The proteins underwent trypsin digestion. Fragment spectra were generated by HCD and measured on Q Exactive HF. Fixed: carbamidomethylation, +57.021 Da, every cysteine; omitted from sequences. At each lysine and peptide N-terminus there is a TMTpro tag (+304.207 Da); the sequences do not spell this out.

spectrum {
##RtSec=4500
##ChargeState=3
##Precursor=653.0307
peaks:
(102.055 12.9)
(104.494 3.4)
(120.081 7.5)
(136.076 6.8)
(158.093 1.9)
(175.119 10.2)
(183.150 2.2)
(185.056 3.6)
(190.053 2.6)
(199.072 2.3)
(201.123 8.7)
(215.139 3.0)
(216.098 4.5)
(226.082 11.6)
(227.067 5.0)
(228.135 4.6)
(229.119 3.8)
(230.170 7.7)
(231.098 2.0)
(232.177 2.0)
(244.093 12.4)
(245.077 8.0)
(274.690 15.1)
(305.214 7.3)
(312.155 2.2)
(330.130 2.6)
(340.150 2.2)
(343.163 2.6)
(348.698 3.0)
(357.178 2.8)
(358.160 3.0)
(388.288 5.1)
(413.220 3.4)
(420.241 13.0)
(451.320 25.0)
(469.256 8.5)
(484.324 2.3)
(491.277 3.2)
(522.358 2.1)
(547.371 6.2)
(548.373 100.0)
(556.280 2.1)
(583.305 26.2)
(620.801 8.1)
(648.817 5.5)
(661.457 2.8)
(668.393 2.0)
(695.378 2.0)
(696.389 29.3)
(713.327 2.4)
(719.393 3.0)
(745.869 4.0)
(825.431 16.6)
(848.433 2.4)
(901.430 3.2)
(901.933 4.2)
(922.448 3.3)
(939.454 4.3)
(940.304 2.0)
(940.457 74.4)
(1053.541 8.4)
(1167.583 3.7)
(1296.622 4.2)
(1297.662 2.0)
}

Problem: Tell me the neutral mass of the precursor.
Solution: Result 1956.070 Da; calc: (m/z − 1.00728) × 3.

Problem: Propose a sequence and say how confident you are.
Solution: DYLEDINEIPK
Probability correct: 99%

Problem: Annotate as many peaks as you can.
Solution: 548.373: y2, 940.457: b5, 696.389: b3, 583.305: b2, 451.320: y1, 825.431: b4, 274.690: y2^2, 420.241: b1, 102.055: immonium E, 244.093: int. NE, 226.082: int. NE-H2O, 201.123: int. DI-CO, 1053.541: b6, 245.077: int. ED, 305.214: intact tag, 136.076: immonium Y, 227.067: int. ED-H2O, 228.135: int. IN, 216.098: int. NE-CO, 1296.622: b8, 229.119: int. DI, 1167.583: b7, 922.448: b5-H2O, 358.160: int. LED, 661.457: y3, 357.178: int. INE, 343.163: int. DIN, 340.150: int. LED-H2O, 668.393: a3
Probably co-isolated: GELDELEREDFFR/3 at m/z 653.66, with 175.119: y1, 469.256: y3, 491.277: b2, 713.327: y5, 719.393: b4, 848.433: b5